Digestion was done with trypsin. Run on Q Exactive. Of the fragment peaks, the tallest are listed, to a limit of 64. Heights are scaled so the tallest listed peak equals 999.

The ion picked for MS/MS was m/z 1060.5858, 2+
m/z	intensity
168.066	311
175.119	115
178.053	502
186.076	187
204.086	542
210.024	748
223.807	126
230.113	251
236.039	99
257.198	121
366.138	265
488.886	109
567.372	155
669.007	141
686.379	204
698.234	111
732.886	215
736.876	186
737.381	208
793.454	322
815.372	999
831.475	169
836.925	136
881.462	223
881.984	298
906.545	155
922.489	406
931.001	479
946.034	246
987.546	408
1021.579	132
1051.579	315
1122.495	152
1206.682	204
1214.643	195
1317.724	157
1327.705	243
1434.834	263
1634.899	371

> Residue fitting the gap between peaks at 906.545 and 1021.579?
Gap of 115.034 observed, consistent with residue mass 115.027 for aspartate (D).

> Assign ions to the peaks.
  567.372 y5
  793.454 y7
  906.545 y8
  1021.579 y9
  1206.682 y11
  1634.899 y15
  881.984 y16^2+
  946.034 y17^2+
  230.113 b2
  686.379 b6
  1214.643 b11
  1327.705 b12
  881.462 b16^2+
  931.001 b17^2+
  987.546 b18^2+
  1317.724 y12-H2O
  836.925 b15-H2O^2+
  922.489 b17-NH3^2+
  1051.579 precursor-H2O^2+
  257.198 internal KK

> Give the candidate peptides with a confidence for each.
TQKKAEVEGKDLPEHAVLK, 99%

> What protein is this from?
Heterogeneous nuclear ribonucleoprotein U (HNRNPU, Q00839, Homo sapiens), residues 617 to 635; the same sequence is also encoded elsewhere (other genes: 1).

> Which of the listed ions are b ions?
b2, b6, b11, b12, b16, b17 and b18.